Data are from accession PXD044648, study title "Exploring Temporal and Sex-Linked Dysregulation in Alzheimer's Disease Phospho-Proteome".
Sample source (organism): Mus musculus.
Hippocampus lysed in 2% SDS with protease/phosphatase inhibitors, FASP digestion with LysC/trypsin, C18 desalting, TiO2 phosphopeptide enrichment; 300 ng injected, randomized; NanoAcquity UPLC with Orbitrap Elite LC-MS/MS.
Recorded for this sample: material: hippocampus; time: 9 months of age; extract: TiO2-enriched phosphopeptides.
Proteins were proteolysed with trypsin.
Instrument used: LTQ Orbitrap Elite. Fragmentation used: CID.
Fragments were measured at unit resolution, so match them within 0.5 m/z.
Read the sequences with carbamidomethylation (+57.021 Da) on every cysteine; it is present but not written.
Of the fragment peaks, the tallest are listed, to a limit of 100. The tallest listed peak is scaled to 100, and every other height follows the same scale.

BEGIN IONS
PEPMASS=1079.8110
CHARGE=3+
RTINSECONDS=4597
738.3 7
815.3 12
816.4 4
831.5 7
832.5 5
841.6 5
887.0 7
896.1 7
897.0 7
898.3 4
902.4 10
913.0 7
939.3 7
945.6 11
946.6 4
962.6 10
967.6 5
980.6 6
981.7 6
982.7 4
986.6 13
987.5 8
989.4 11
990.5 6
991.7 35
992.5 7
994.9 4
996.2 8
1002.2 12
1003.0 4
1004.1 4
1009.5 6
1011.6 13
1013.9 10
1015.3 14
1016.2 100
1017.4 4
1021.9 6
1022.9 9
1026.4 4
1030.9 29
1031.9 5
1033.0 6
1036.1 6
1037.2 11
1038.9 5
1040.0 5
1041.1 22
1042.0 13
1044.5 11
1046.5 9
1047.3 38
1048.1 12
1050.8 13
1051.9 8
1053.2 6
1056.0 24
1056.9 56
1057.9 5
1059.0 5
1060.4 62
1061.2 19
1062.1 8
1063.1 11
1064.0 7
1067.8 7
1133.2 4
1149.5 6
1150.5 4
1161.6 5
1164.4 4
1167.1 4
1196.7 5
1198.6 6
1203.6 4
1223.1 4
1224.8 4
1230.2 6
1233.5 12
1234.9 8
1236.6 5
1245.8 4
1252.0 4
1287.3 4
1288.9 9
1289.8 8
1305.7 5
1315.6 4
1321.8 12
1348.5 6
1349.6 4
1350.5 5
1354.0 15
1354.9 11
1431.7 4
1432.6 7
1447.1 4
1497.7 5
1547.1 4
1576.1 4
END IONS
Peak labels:
* 815.3 = y8
* 816.4 = y8 13C
* 902.4 = y9
* 939.3 = b8
* 945.6 = y18 2+
* 989.4 = y10
* 990.5 = y10 13C
* 1002.2 = y19 2+
* 1047.3 = prec-H3PO4 3+
* 1164.4 = b10
* 1233.5 = y23 2+
* 1348.5 = b12
Plausible peptides: {"TVPS[+79.9663]PPIS[+79.9663]PQALVEGENDEQSSPDQVSAAK": "about even", "T[+79.9663]VPSPPIS[+79.9663]PQALVEGENDEQSSPDQVSAAK": "less likely", "T[+79.9663]VPS[+79.9663]PPISPQALVEGENDEQSSPDQVSAAK": "less likely"}
Positional isomers that this scan does not fully resolve.
Organism: Mus musculus | Neutral mass: 3236.411 Da